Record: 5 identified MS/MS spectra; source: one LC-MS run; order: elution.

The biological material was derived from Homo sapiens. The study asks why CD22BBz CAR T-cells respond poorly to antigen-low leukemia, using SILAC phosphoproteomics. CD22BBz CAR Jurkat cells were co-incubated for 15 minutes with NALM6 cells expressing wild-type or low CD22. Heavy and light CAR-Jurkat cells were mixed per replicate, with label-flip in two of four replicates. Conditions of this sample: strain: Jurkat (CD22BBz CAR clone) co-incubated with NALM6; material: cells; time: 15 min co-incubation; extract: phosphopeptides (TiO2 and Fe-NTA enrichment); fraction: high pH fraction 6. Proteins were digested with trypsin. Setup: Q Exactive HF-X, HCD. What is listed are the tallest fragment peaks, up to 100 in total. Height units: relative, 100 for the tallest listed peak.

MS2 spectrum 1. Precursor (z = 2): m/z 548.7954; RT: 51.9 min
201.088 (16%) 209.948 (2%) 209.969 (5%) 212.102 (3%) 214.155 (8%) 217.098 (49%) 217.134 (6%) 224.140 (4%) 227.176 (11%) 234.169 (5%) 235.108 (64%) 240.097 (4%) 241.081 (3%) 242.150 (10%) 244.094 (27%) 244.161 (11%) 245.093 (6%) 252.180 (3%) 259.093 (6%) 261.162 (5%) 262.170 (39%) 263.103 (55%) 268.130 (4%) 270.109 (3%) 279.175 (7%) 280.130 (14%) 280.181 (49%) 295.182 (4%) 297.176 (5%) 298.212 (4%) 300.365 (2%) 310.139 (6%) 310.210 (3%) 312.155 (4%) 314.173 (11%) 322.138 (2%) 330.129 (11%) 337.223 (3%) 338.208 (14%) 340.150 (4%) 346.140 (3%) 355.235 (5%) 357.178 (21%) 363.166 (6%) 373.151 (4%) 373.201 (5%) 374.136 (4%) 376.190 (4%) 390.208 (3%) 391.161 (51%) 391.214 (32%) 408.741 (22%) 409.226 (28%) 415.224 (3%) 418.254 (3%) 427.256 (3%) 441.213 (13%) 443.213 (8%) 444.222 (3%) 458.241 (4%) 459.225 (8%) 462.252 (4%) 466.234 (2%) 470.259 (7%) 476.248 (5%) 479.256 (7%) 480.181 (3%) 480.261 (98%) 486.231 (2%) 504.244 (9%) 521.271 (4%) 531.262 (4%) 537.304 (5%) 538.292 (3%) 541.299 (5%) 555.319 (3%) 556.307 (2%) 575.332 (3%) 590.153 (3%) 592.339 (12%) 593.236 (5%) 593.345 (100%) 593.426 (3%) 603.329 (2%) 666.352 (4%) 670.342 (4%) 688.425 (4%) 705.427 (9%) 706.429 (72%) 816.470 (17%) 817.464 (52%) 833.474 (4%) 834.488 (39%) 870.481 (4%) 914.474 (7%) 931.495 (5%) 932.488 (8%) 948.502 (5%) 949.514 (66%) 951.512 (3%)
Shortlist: {"FDQLLAEEK[+4.0251]": 0.99}
Modifications: a SILAC label on K9
Calculated monoisotopic mass: 1095.5750 Da
Backbone bonds with an ion: 7 of 8
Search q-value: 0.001
Peaks accounted for: internal-AE at 201.088; internal-QL-CO at 214.155; internal-LL at 227.176; a2 at 235.108; internal-EE-H2O at 241.081; internal-QL at 242.150; internal-DQ at 244.094; b2-H2O at 245.093; internal-EE at 259.093; y2-H2O at 262.170; b2 at 263.103; y2 at 280.181; y5^2 at 297.176; internal-LLA at 298.212; internal-LAE at 314.173; internal-AEE at 330.129; internal-QLL at 355.235; internal-DQL at 357.178; a3 at 363.166; b3-H2O at 373.151; b3-NH3 at 374.136; b3 at 391.161; y3-H2O at 391.214; y7-H2O^2 at 408.741; y3 at 409.226; internal-LLAE at 427.256; internal-LAEE at 443.213; y4-H2O at 462.252; internal-DQLL at 470.259; a4 at 476.248; y4 at 480.261; b4-H2O at 486.231; b4 at 504.244; y5-H2O at 575.332; y5 at 593.345; y6-H2O at 688.425; y6 at 706.429; y7-H2O at 816.470; y7-NH3 at 817.464; y7 at 834.488; y8-NH3 at 932.488; y8 at 949.514

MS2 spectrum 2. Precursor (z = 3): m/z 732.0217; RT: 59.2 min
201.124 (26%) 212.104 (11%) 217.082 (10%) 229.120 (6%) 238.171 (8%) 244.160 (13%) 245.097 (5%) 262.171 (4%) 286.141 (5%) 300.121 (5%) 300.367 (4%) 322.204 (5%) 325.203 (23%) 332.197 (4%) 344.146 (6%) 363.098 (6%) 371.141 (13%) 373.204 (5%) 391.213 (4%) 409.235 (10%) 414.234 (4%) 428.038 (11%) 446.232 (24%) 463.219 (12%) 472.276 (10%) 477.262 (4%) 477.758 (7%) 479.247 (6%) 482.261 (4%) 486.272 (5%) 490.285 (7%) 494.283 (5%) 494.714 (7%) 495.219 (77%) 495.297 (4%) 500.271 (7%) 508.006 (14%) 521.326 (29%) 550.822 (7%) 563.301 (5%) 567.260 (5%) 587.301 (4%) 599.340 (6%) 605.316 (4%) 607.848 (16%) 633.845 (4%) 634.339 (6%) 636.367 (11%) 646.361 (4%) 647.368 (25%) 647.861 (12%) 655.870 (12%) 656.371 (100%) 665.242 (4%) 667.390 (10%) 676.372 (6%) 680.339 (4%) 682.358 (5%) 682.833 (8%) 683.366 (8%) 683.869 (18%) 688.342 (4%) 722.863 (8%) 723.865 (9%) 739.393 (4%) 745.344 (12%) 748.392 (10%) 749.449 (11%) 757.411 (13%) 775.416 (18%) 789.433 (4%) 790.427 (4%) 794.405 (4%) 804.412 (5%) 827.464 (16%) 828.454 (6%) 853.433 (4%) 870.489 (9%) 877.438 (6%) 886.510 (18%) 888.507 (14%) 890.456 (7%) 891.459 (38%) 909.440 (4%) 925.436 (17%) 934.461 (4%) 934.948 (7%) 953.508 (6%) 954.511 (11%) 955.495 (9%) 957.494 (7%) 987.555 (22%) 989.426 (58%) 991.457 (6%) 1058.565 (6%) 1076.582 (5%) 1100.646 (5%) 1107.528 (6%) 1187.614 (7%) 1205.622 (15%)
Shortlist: {"EK[+4.0251]EVDGLLTSEPM[+15.9949]GS[+79.9663]PVSSK[+4.0251]": 0.99}
Modifications: a SILAC label on K2, oxidation on M13, phosphorylation on S15 and a SILAC label on K20
Calculated monoisotopic mass: 2193.0364 Da
Backbone bonds with an ion: 12 of 19
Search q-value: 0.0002
Peaks accounted for: internal-EV-CO at 201.124; internal-SE at 217.082; internal-EV at 229.120; y2 at 238.171; b2-H2O at 244.160; internal-PM[+15.9949] at 245.097; b2 at 262.171; internal-DGL at 286.141; y3 at 325.203; internal-EVD at 344.146; b3-H2O at 373.204; b3 at 391.213; y9-H3PO4^2 at 446.232; y9-CH4SO^2 at 463.219; b4-H2O at 472.276; b9-H2O^2 at 486.272; b4 at 490.285; y9^2 at 495.219; y5 at 521.326; b5-H2O at 587.301; b5 at 605.316; y7-H3PO4 at 647.368; internal-PM[+15.9949]GS[+79.9663]PV at 665.242; y7 at 745.344; b7-H2O at 757.411; b7 at 775.416; y8-H3PO4 at 794.405; y17-H3PO4^2 at 853.433; b8-H2O at 870.489; b8 at 888.507; y9-H3PO4 at 891.459; y9-CH4SO at 925.436; y9 at 989.426; b10-H2O at 1058.565; b10 at 1076.582; y11-H3PO4 at 1107.528; b11-H2O at 1187.614; b11 at 1205.622

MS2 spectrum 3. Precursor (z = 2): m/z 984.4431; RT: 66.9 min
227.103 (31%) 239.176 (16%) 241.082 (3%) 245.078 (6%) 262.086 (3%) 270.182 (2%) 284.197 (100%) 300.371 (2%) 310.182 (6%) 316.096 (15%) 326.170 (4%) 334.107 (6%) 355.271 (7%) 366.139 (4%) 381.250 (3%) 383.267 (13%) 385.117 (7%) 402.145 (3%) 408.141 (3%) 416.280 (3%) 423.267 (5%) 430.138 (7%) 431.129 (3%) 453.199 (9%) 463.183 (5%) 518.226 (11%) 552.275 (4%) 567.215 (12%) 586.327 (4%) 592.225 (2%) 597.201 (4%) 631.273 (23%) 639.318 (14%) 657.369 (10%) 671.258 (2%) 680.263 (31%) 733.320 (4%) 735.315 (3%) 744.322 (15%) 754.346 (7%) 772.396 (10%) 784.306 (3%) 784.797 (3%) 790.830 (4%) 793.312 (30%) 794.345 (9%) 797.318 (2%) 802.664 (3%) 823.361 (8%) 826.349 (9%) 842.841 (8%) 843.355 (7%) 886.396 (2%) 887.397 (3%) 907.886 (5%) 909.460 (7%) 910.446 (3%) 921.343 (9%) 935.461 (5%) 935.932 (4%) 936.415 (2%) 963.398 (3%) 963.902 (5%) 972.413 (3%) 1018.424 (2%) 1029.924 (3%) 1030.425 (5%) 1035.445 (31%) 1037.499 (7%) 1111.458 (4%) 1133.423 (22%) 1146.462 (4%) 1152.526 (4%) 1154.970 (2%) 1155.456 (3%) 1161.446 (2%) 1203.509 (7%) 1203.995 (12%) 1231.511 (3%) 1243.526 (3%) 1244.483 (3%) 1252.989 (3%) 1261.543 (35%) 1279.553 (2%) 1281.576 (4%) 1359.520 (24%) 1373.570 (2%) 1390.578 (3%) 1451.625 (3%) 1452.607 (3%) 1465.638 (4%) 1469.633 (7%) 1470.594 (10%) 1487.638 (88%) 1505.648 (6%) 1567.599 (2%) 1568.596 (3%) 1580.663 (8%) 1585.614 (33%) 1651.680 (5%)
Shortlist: {"ALVVPEPEPDS[+79.9663]DSNQER[+6.0201]": 0.99}
Modifications: phosphorylation on S11 and a heavy SILAC label on R17
Calculated monoisotopic mass: 1966.8617 Da
Backbone bonds with an ion: 8 of 16
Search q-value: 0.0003
Peaks accounted for: internal-PE at 227.103; b3 at 284.197; y2 at 310.182; internal-VPE at 326.170; a4 at 355.271; b4 at 383.267; internal-PEPE at 453.199; y9-H3PO4^2 at 518.226; y9^2 at 567.215; y11-H3PO4^2 at 631.273; y5 at 639.318; y11-H2O^2 at 671.258; y11^2 at 680.263; y13-H3PO4^2 at 744.322; y6 at 754.346; y13-H2O^2 at 784.306; y13-NH3^2 at 784.797; y13^2 at 793.312; y7-H3PO4 at 823.361; y14^2 at 842.841; y7 at 921.343; y9-H3PO4 at 1035.445; y9 at 1133.423; y11-H3PO4 at 1261.543; y11 at 1359.520; y12-H3PO4 at 1390.578; y13-H3PO4 at 1487.638; y13-H2O at 1567.599; y13-NH3 at 1568.596; y13 at 1585.614

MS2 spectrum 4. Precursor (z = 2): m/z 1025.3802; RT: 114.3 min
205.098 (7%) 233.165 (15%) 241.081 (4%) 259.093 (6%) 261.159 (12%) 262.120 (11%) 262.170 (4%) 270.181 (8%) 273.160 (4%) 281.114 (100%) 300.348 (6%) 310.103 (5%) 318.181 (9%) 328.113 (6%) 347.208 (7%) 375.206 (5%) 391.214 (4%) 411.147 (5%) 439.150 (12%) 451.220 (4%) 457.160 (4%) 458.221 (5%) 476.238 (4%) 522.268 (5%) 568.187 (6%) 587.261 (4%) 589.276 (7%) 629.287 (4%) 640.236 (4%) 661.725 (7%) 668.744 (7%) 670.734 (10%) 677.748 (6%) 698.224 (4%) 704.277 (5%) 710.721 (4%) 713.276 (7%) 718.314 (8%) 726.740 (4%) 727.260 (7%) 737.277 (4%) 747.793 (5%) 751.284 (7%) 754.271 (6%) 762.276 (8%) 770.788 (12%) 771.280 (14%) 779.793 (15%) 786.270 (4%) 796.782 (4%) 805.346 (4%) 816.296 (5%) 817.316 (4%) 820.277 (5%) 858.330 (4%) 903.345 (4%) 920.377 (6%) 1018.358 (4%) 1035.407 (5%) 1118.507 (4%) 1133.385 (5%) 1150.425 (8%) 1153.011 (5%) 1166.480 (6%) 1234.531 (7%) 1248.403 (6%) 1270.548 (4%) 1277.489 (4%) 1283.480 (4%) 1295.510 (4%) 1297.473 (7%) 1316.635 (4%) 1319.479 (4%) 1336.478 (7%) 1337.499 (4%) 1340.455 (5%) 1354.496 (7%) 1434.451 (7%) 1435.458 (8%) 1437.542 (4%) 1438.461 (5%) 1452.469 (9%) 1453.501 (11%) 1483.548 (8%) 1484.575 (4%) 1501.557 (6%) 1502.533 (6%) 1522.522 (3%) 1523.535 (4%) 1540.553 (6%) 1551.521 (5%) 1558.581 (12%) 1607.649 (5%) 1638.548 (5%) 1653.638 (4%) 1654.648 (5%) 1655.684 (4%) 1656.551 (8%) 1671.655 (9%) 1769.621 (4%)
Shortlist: {"K[+4.0251]EES[+79.9663]EESDDDM[+15.9949]GFGLFD": 0.98}
Modifications: a SILAC label on K1, phosphorylation on S4 and oxidation on M11
Calculated monoisotopic mass: 2048.7384 Da
Backbone bonds with an ion: 11 of 16
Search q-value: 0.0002
Peaks accounted for: internal-GF at 205.098; internal-LF-CO at 233.165; internal-EE-H2O at 241.081; internal-EE at 259.093; internal-LF at 261.159; internal-GFG at 262.120; b2 at 262.170; y2 at 281.114; internal-FGL at 318.181; internal-GFGL at 375.206; b3 at 391.214; y4 at 451.220; b5-H3PO4 at 589.276; b12-H3PO4^2 at 677.748; b11^2 at 698.224; b6-H3PO4 at 718.314; b12^2 at 726.740; b13-H3PO4^2 at 751.284; b14-H3PO4^2 at 779.793; b7-H3PO4 at 805.346; b6 at 816.296; b14-NH3^2 at 820.277; b8-H3PO4 at 920.377; b8 at 1018.358; b9-H3PO4 at 1035.407; b9 at 1133.385; b10-H3PO4 at 1150.425; b10 at 1248.403; b11-H3PO4 at 1297.473; b12-H3PO4 at 1354.496; b12-H2O at 1434.451; b12-NH3 at 1435.458; b12 at 1452.469; b13-H3PO4 at 1501.557; b14-H3PO4 at 1558.581; b14-H2O at 1638.548; b14 at 1656.551; b15-H3PO4 at 1671.655; b15 at 1769.621

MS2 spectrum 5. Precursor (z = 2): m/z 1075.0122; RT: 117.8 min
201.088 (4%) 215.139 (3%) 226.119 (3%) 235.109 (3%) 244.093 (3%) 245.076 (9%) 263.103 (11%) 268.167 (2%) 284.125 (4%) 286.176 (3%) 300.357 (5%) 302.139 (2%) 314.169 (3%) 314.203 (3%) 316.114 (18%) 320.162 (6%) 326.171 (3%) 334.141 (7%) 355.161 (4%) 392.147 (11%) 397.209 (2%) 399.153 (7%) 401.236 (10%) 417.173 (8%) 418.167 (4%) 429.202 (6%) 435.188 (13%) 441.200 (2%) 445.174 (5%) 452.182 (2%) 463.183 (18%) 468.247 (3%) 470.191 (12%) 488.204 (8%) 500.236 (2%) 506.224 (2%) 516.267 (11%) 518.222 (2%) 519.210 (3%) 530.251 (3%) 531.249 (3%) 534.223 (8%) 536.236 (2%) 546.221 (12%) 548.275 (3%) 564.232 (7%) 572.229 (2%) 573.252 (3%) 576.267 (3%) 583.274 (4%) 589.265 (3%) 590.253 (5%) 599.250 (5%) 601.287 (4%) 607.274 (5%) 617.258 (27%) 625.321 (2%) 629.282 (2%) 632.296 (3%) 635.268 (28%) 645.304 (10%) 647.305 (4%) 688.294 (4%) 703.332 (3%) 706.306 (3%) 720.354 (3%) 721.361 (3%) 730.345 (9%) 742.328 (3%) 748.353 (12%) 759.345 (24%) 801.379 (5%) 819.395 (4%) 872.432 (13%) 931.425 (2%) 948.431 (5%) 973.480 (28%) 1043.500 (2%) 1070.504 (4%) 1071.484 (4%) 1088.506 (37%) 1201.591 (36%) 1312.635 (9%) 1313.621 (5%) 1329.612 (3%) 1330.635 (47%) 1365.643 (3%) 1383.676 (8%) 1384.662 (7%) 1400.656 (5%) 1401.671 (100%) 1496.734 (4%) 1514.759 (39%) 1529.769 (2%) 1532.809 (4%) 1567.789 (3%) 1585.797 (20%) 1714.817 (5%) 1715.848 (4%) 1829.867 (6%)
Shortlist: {"TAFDEAIAELDTLNEDSYK[+4.0251]": 0.99}
Modifications: a SILAC label on K19
Calculated monoisotopic mass: 2148.0048 Da
Backbone bonds with an ion: 15 of 18
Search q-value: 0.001
Peaks accounted for: internal-EA at 201.088; internal-TL at 215.139; internal-FD-CO at 235.109; internal-NE at 244.093; internal-DE at 245.076; internal-FD at 263.103; y2 at 314.203; internal-DEA at 316.114; b3 at 320.162; internal-AFD at 334.141; internal-FDE at 392.147; y3 at 401.236; b4-H2O at 417.173; internal-DEAI at 429.202; b4 at 435.188; internal-AFDE at 463.183; y4 at 516.267; a5 at 536.236; b5-H2O at 546.221; b5 at 564.232; a6 at 607.274; b6-H2O at 617.258; b6 at 635.268; y5 at 645.304; a7 at 720.354; b7-H2O at 730.345; y6-NH3 at 742.328; b7 at 748.353; y6 at 759.345; b8-H2O at 801.379; b8 at 819.395; y7 at 872.432; b9 at 948.431; y8 at 973.480; b10-H2O at 1043.500; y9-H2O at 1070.504; y9-NH3 at 1071.484; y9 at 1088.506; y10 at 1201.591; y11-H2O at 1312.635; y11-NH3 at 1313.621; y11 at 1330.635; y12-H2O at 1383.676; y12-NH3 at 1384.662; y12 at 1401.671; y13-H2O at 1496.734; y13 at 1514.759; y14-H2O at 1567.789; y14 at 1585.797; y15 at 1714.817; y16 at 1829.867